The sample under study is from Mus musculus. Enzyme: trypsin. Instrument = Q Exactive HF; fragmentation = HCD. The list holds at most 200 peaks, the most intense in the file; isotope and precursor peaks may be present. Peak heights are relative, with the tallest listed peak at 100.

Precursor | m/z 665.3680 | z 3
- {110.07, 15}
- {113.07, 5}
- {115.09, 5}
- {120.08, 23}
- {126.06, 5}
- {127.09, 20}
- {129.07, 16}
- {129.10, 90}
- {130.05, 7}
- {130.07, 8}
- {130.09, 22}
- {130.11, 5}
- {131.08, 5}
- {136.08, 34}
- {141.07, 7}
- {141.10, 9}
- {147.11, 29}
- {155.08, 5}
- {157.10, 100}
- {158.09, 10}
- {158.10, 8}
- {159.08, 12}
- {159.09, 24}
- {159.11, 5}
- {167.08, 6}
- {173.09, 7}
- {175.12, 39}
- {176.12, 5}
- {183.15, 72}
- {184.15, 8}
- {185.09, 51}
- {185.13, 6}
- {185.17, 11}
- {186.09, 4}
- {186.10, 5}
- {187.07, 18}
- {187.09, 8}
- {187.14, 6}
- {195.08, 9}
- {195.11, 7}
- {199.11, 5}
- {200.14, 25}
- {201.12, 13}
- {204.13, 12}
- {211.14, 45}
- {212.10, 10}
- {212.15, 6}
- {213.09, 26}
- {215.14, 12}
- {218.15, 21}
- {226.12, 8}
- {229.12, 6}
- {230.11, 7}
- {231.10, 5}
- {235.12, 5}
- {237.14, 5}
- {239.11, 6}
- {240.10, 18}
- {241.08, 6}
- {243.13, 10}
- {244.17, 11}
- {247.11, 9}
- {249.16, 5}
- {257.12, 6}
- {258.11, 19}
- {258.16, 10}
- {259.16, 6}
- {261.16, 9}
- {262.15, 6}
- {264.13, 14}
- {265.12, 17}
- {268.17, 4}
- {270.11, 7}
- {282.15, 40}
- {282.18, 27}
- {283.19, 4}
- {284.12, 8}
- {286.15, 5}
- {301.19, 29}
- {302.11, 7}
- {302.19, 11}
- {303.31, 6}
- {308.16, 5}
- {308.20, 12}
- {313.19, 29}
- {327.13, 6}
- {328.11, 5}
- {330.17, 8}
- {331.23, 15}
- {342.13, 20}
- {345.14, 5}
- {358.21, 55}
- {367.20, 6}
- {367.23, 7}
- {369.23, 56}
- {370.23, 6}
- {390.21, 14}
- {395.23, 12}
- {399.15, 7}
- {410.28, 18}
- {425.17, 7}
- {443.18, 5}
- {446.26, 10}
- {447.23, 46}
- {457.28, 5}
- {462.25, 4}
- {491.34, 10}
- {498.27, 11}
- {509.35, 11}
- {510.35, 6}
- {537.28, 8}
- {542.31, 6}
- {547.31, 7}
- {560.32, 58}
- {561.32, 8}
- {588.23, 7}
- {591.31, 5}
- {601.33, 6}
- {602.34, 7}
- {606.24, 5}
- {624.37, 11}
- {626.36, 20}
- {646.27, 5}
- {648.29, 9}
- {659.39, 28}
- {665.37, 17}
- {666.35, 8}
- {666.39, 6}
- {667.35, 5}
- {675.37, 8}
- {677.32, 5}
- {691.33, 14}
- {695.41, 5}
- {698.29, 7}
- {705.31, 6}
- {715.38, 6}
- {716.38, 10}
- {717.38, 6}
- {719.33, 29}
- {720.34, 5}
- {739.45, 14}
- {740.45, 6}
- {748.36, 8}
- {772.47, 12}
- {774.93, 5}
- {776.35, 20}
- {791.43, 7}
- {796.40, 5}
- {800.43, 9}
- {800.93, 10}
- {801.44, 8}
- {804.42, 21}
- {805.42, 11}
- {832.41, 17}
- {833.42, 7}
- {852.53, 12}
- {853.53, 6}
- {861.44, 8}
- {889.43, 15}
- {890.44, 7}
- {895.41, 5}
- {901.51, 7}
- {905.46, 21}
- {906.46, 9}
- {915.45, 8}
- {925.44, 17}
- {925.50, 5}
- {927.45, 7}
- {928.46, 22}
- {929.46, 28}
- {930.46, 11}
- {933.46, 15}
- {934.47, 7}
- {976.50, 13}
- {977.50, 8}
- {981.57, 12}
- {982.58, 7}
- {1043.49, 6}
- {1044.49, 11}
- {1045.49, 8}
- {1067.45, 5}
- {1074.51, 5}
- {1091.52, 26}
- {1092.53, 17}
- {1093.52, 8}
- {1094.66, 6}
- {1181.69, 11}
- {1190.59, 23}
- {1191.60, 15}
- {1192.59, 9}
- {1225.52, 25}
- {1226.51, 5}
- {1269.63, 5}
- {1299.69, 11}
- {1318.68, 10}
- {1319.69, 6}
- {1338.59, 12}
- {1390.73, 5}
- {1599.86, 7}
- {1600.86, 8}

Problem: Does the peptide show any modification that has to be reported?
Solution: None to report.

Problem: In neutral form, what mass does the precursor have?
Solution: 1993.082 Da = 3 × (m/z − 1.00728).

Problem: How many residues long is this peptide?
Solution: Residue count: 19.

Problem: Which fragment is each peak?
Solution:
- y1 +K, 147.11
- y2 +A, 218.15
- y3 +L, 331.23
- y4 +D, 446.26
- y5 +T, 547.31
- y6 +Q, 675.37
- y8 +TE, 905.46
- y9 +A, 976.50
- y10 +D, 1091.52
- y11 +V, 1190.59
- y12 +K, 1318.68
- y15 +PLA, 1599.86
- y15^2, 800.43
- b2 +SP, 185.09
- b3 +P, 282.15
- b4 +I, 395.23
- y1-H2O, 129.10
- y1-NH3, 130.09
- y2-H2O, 200.14
- y2-NH3, 201.12
- y15-H2O^2, 791.43
- b2-H2O, 167.08
- b3-H2O, 264.13
- a2, 157.10
- a4, 367.23
- int. PLA, 282.18
- int. PPI, 308.20
- int. QTD-H2O, 327.13
- int. TDL, 330.17
- int. QTD, 345.14
- int. PLAK, 410.28
- int. PLAKV, 509.35
- int. PLAKVD, 624.37
- a2+i, 158.10
- int. PLA+i, 283.19
- int. PLAKV+i, 510.35
- y15^2+i, 800.93
- y15^2+2i, 801.44
- y8+i, 906.46
- y9+i, 977.50
- y10+i, 1092.53
- y10+2i, 1093.52
- y11+i, 1191.60
- y11+2i, 1192.59
- y12+i, 1319.69
- y15+i, 1600.86

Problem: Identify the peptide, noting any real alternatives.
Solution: SPPIPLAKVDATEQTDLAK (99%)
Apparently also in the isolation window: GTWESHPETAELVLSQGR, 3+, precursor 666.33. Ions: b2 159.08, y1 175.12, y4 447.23, y5 560.32, y6 659.39, b6 698.29, y7 772.47, y8 901.51, b11 1225.52, y12 1299.69, b12 1338.59